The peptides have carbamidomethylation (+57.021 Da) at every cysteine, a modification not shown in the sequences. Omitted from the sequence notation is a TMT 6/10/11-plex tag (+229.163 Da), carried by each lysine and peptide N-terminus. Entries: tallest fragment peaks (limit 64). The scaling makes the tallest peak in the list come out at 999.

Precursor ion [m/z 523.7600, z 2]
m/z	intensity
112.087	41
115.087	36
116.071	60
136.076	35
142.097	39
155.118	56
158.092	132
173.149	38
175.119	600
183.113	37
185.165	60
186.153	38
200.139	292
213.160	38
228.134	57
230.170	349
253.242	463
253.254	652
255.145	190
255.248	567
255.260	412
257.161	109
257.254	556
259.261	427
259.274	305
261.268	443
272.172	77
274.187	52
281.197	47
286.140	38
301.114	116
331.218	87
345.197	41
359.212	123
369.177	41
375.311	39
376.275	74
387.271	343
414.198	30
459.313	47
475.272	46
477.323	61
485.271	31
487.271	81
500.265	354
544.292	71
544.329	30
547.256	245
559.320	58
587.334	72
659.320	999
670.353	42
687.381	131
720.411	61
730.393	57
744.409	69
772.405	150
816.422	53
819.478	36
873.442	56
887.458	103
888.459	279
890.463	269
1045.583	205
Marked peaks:
ion	m/z
y1	175.119
y2	272.172
y4	500.265
b1	345.197
b3	547.256
y1-NH3	158.092
y2-NH3	255.145
immonium R-NH3	112.087
intact tag	230.170
Best candidate: DSDPMPR
P(correct): 90%
Elemental formula: C40[13C]4H72N11[15N]O15S | Calculated monoisotopic mass: 1045.5065 Da | Precursor mass error: -1.0 ppm | Explained intensity: 19% | Backbone bonds with an ion: 4 of 6 | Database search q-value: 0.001 | From protein: Proprotein convertase subtilisin/kexin type 5 (MGAL_10B076407, A0A8B6DSJ3) | Residues whose order the peaks leave open: S2-D3, P4-M5

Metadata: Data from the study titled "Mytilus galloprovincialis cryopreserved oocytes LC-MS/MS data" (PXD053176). The sample analysed here came from Mytilus galloprovincialis. Recorded for this sample: material: oocytes; multiplexed conditions: seawater control, DMSO 1.5 M, ethylene glycol 1.5 M, each cryoprotectant with flash freezing or monitored slow freezing; fraction: 1. Proteolysis: trypsin. Tandem mass spectra were obtained on LTQ Orbitrap Elite.